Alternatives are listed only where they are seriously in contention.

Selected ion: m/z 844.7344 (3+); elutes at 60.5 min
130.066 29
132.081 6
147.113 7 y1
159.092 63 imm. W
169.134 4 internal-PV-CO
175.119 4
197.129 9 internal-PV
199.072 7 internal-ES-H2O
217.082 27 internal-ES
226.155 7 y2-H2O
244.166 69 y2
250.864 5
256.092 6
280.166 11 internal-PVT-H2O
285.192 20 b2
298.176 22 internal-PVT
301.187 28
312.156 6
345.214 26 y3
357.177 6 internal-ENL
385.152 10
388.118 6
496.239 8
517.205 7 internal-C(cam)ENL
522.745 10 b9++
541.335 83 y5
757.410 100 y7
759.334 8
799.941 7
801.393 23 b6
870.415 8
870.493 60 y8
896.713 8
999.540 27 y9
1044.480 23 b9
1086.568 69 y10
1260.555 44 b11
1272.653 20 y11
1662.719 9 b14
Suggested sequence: (cam)-VKC(cam)ENLGGESEWSEISEPVTPK
Estimated probability: 0.60
Next best: VK(cam)C(cam)ENLGGESEWSEISEPVTPK (0.10)
Measured neutral mass: 2531.181 Da

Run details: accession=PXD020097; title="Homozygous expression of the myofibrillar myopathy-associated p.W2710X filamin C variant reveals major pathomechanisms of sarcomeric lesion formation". The sample derives from Mus musculus. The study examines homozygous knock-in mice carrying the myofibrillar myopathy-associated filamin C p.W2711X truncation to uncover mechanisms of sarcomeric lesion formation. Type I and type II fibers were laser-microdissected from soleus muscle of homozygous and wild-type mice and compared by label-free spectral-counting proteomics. enzyme=trypsin. Data were collected on Q Exactive.